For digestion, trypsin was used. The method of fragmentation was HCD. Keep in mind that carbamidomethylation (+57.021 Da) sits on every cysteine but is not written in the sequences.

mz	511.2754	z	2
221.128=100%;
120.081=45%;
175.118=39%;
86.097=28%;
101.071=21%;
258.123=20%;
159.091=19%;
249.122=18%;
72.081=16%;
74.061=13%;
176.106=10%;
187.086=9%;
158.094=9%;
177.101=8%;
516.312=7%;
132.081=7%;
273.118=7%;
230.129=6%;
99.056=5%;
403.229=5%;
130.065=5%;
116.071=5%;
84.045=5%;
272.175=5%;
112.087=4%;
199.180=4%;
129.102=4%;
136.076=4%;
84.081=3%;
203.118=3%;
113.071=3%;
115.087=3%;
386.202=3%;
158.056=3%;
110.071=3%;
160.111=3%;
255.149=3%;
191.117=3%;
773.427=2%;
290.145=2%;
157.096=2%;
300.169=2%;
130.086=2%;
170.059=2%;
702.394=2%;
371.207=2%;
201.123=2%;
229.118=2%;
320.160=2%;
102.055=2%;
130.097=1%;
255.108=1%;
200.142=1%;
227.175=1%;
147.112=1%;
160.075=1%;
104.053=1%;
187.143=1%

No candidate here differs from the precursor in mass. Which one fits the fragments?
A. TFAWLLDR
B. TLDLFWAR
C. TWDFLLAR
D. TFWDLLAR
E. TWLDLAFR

The answer is A, TFAWLLDR. Matched b and y fragment ions: 8 for A, 1 for B, 1 for C, 3 for D and 1 for E.

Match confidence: 99%
Fragment matches: 74.06 a1, 86.10 Imm-L/I, 112.09 Imm-R-NH3, 120.08 Imm-F, 158.09 y1-NH3, 159.09 Imm-W, 175.12 y1, 199.18 int LL-CO, 201.12 int LD-CO, 221.13 a2, 227.18 int LL, 229.12 int LD, 230.13 int AW-CO, 249.12 b2, 258.12 int AW, 272.18 int WL-CO, 273.12 y2-NH3, 290.15 y2, 300.17 int WL, 320.16 b3, 371.21 int AWL, 386.20 y3-NH3, 403.23 y3, 516.31 y4, 702.39 y5, 773.43 y6